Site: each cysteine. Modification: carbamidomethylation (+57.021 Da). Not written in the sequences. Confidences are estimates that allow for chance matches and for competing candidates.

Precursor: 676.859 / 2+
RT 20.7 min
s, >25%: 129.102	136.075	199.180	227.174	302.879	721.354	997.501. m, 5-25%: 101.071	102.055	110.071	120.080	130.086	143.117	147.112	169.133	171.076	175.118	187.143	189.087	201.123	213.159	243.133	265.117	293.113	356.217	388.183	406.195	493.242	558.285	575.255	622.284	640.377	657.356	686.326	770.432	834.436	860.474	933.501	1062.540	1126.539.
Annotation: 101.07: immonium Q; 102.06: immonium E; 129.10: y(1)-H2O; 130.09: y(1)-NH3; 136.08: immonium Y; 147.11: y(1); 199.18: a(2); 201.12: y(2)-NH3; 213.16: IV internal; 227.17: b(2); 243.13: IQ(deam) internal; 265.12: Q(deam)Y-CO internal; 293.11: Q(deam)Y internal; 356.22: b(3); 406.20: IQ(deam)Y internal; 493.24: y(4); 558.29: y(5)-CH4SO; 622.28: y(5); 657.36: y(6)-CH4SO; 721.35: y(6); 834.44: y(7); 860.47: b(7); 933.50: y(8)-CH4SO; 997.50: y(8); 1062.54: y(9)-CH4SO; 1126.54: y(9)
Best match: IIQ(deam)YIVEM(ox)QAK
Posterior probability: 99%
Alternatives: none found
Formula: C61H101N13O19S
Cleavages seen: 7 of 10
Residues the ladder does not order: M8-A10

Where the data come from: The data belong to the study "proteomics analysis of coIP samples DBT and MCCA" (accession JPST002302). Organism: Mus musculus. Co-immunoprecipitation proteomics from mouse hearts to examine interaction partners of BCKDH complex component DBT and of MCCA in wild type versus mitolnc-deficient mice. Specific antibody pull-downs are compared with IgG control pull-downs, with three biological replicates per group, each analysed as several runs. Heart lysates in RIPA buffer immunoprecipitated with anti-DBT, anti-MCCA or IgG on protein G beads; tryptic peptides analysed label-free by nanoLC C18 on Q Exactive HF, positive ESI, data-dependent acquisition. Conditions of this sample: genotype: wild type; treatment: anti-MCCA antibody pull-down. Digest: trypsin. The fragments were produced by HCD.